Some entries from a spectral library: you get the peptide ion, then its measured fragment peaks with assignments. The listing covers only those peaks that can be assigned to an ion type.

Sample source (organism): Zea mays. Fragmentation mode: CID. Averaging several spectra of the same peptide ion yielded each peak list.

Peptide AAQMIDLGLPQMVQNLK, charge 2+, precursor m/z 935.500
260.101 25 internal QM
271.135 228 b3
373.181 28 internal QMI
374.180 51 a4
374.230 31 y3
402.175 283 b4
444.221 52 internal AQMI
456.224 26 internal PQMV
484.281 51 y4-18
485.270 51 y4-17
487.265 91 a5
502.293 206 y4
515.257 229 b5
584.274 23 internal PQMVQ
584.322 35 y5-17
601.356 134 y5
612.271 62 b6-18
613.250 26 b6-17
630.285 410 b6
715.376 44 y6-17
716.369 42 y6-17 13C
725.354 70 b7-18
726.344 42 b7-17
732.397 115 y6
743.367 360 b7
772.393 43 a8
782.375 40 b8-18
800.387 440 b8
855.950 27 y15-17^2
856.445 38 y15-17^2 13C
860.463 21 y7
864.461 32 y15^2
885.477 86 a9
895.458 62 b9-18
896.455 75 b9-17
913.466 433 b9
926.474 59 precursor-18^2
940.475 38 y8-17
957.505 999 y8
1070.589 173 y9
1127.609 498 y10
1240.696 49 y11
1355.717 176 y12
1368.697 26 b13
1468.804 26 y13
Confidence: firm

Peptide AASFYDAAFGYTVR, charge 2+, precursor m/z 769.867
212.101 60 b3-18
230.109 96 b3
235.104 64 internal SF
349.180 162 a4
350.128 67 internal YDA
359.164 204 b4-18
375.230 158 y3
377.176 108 b4
380.149 34 internal SFY-18
398.165 74 internal SFY
426.157 82 internal FYD
512.242 162 a5
513.189 145 internal SFYD
522.226 87 b5-18
538.289 151 y4
540.234 79 b5
581.771 67 y10^2
595.310 766 y5
637.252 121 b6-18
655.302 65 y11^2
655.809 69 y11^2 13C
690.317 26 y12-17^2
698.818 43 y12^2
708.289 111 b7-18
742.379 853 y6
760.849 67 precursor-18^2
761.354 79 precursor-17^2
779.325 46 b8-18
797.338 130 b8
813.414 785 y7
884.451 670 y8
944.402 39 b9
999.475 999 y9
1162.537 580 y10
1309.613 73 y11
1396.638 51 y12
1397.626 76 y12 13C
Confidence: firm

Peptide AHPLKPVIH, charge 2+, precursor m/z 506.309
209.100 148 b2
269.156 106 y2
310.206 61 internal PVI
325.216 47 internal KPV
368.221 49 y3
402.250 64 y7^2
419.235 46 b4
436.286 76 internal PLKP
465.274 737 y4
535.351 245 internal PLKPV
547.326 60 b5
593.367 291 y5
648.433 423 internal PLKPVI
706.450 134 y6
743.451 49 b7
744.445 42 b7 13C
803.503 999 y7
Confidence: firm

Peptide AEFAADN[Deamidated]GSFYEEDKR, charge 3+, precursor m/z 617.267
303.209 134 y2
348.149 129 b3
405.170 61 internal FAAD
418.236 116 y3
420.188 85 y6^2
547.274 151 y4
565.752 267 y9^2
623.263 398 y10^2
671.777 110 y11-18^2
672.270 74 y11-17^2
676.318 308 y5
680.774 700 y11^2
707.285 108 y12-18^2
707.790 153 y12-17^2
716.294 999 y12^2
751.813 780 y13^2
816.344 60 y14-18^2
825.346 531 y14^2
839.377 275 y6
881.359 51 y15-17^2
986.440 199 y7
1073.475 90 y8
1130.497 101 y9
1245.524 95 y10
1360.553 68 y11
Confidence: firm